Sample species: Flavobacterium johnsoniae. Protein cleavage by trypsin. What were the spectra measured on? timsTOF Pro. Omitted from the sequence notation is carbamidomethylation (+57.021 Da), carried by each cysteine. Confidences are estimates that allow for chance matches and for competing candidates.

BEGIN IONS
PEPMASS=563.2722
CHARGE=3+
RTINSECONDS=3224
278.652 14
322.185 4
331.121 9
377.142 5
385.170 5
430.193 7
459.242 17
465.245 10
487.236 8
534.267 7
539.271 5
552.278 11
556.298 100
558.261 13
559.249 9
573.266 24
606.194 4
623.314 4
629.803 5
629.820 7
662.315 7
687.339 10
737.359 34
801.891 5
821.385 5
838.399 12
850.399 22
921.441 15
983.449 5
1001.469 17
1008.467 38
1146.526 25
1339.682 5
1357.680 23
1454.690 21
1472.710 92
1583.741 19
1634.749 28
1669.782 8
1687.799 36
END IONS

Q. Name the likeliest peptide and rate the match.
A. SQDVLHSAYMPHFR
Chance of being right: 0.99

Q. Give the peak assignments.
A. y4(2+) (278.652); y2 (322.185); b3 (331.121); b4 (430.193); y3 (459.242); internal DVLH (465.245); y4-NH3 (539.271); y4 (556.298); y9(2+) (573.266); y10(2+) (629.803); b6-H2O (662.315); y5 (687.339); b8-NH3 (821.385); b8 (838.399); y6 (850.399); y7 (921.441); b9-H2O (983.449); b9 (1001.469); y8 (1008.467); y11-H2O (1339.682); y11 (1357.680); y12-H2O (1454.690); y12 (1472.710); y13-NH3 (1583.741); p (1687.799)

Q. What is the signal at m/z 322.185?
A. The signal at m/z 322.185 is annotated y2: the last 2 residues (FR), charge 1+.